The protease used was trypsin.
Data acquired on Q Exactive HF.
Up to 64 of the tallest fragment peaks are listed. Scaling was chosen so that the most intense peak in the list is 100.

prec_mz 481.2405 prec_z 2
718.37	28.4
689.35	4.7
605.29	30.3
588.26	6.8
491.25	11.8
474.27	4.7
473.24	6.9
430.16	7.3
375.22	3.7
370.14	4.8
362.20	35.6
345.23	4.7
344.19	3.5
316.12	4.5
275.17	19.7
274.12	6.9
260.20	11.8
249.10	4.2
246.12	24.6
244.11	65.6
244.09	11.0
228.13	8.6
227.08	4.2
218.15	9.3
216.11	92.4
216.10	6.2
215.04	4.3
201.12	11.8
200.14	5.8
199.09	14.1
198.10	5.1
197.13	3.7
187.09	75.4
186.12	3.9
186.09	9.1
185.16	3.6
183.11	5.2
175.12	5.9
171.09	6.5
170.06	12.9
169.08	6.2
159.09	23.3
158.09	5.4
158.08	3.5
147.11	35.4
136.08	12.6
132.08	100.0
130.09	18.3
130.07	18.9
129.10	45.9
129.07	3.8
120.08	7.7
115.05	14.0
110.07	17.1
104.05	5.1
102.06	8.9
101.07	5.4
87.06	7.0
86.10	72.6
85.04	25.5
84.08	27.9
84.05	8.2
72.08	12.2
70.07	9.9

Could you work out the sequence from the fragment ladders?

Neutral precursor mass: 960.466 Da, from m/z 481.2405 at charge 2+.

The y ladder begins at 19.018 (water plus a proton) and is read from the C-terminus:
y1 147.11: +128.09 = K
y2 218.15: +71.04 = A
y3 275.17: +57.02 = G
y4 362.20: +87.03 = S
y5 491.25: +129.05 = E
y6 605.29: +114.04 = N
y7 718.37: +113.08 = L/I
What is left from the last y ion to MH+: 243.10 = possibly D + K, or D + Q, or E + N, or G + W

From these steps alone: [243.10]LNESGAK. I and L are not distinguished.

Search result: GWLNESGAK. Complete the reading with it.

The gap of 243.10 is GW, calculated 243.101.
The peptide's calculated mass is 960.466 Da.

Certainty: almost certain, 99%
Peak identities: immonium E-H2O = 84.05; immonium K-NH3 = 84.08; immonium L/I = 86.10; immonium N = 87.06; GA-CO internal = 101.07; immonium E = 102.06; GA internal = 129.07; y1-H2O = 129.10; y1-NH3 = 130.09; y1 = 147.11; immonium W = 159.09; y2-H2O = 200.14; y2-NH3 = 201.12; SGA internal = 216.10; a2 = 216.11; y2 = 218.15; LN internal = 228.13; NE internal = 244.09; b2 = 244.11; y5++ = 246.12; y3 = 275.17; y4-H2O = 344.19; y4 = 362.20; y5-H2O = 473.24; y5 = 491.25; y6-NH3 = 588.26; y6 = 605.29; y7 = 718.37